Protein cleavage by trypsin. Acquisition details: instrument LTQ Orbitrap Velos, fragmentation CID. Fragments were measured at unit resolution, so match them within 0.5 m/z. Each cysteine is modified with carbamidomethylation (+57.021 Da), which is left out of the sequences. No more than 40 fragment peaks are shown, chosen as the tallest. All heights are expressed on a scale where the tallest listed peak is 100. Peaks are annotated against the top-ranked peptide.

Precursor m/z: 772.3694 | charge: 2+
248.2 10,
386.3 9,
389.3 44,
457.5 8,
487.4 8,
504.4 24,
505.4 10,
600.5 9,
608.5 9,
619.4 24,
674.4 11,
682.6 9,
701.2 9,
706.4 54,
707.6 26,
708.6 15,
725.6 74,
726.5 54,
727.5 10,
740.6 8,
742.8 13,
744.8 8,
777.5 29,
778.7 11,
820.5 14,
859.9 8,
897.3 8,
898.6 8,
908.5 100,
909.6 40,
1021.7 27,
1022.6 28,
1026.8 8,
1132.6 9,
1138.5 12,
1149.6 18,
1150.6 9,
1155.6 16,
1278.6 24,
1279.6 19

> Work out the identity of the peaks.
- 389.3: y3
- 504.4: y4
- 706.4: y6
- 777.5: y7
- 908.5: y8
- 1021.7: y9
- 1149.6: y10
- 1278.6: y11
- 1155.6: b10
- 487.4: y4-17
- 1132.6: y10-17
- 248.2: b2-18
- 820.5: b7-18
- 1022.6: b9-18
- 1138.5: b10-17
- 608.5: a5
- 619.4: y5 or b5-17
- 909.6: y8 isotope
- 1150.6: y10 isotope
- 1279.6: y11 isotope

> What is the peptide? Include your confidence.
EK[Label:13C(6)15N(2)]EQLMASDDFGR[Label:13C(6)15N(4)], 0.99

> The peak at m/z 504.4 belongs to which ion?
m/z 504.4 is assigned as y4, that is, the last 4 residues (DFGR), charge 1+.

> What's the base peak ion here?
At m/z 908.5: y8, corresponding to the last 8 residues (MASDDFGR), charge 1+.